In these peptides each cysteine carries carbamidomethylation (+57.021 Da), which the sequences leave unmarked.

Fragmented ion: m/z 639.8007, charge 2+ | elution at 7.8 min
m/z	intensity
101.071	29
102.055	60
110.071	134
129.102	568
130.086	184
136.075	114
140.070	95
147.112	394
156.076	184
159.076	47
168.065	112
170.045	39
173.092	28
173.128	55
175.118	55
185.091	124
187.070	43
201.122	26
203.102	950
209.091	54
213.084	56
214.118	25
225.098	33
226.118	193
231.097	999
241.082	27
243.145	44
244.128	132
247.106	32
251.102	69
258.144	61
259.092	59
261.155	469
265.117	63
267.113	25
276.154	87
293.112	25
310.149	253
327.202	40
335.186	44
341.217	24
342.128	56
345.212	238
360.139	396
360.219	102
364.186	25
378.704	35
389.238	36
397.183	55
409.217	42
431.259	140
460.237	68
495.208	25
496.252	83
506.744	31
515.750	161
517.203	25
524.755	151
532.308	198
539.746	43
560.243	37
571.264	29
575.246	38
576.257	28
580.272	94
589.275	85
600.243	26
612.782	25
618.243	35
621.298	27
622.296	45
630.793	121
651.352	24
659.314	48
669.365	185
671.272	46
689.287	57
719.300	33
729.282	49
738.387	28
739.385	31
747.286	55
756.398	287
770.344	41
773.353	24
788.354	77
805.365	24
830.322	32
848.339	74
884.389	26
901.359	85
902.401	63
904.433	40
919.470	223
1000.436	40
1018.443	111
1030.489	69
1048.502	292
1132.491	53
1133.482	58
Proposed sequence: TEEYSHTAVNK (confidence 99%)
Mods: none | Cleavages seen: 10 of 10 | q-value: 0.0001 | Stretches of unproven order: none
Peaks accounted for: 102.06 imm. E, 110.07 imm. H, 129.10 y1-H2O, 130.09 y1-NH3, 136.08 imm. Y, 147.11 y1, 173.09 internal TA, 203.10 a2, 213.08 b2-H2O, 214.12 internal VN, 225.10 internal SH, 231.10 b2, 241.08 internal EE-H2O, 243.15 y2-H2O, 244.13 y2-NH3, 251.10 internal YS, 258.14 y5-NH3^2, 259.09 internal EE, 261.16 y2, 265.12 internal EY-CO, 293.11 internal EY, 310.15 internal HTA, 335.19 y6^2, 342.13 b3-H2O, 360.14 b3, 360.22 y3, 378.70 y7^2, 397.18 internal SHTA, 409.22 internal HTAV, 431.26 y4, 460.24 y8^2, 515.75 y9-H2O^2, 517.20 internal EYSH, 524.76 y9^2, 532.31 y5, 580.27 y10-H2O^2, 589.28 y10^2, 630.79 precursor-H2O^2, 651.35 y6-H2O, 669.37 y6, 719.30 a6, 729.28 b6-H2O, 738.39 y7-H2O, 747.29 b6, 756.40 y7, 830.32 b7-H2O, 848.34 b7, 901.36 b8-H2O, 1000.44 b9-H2O, 1018.44 b9, 1030.49 y9-H2O, 1048.50 y9, 1132.49 b10

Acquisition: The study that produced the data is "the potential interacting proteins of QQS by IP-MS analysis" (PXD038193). Taxonomy: Arabidopsis thaliana. Sample conditions: material: anthers; time: flower stage 12-15; genotype: QQS overexpression (35S:QQS-Flag); extract: anti-FLAG immunoprecipitation. Proteins were cut into peptides with trypsin. These are HCD spectra acquired on LTQ.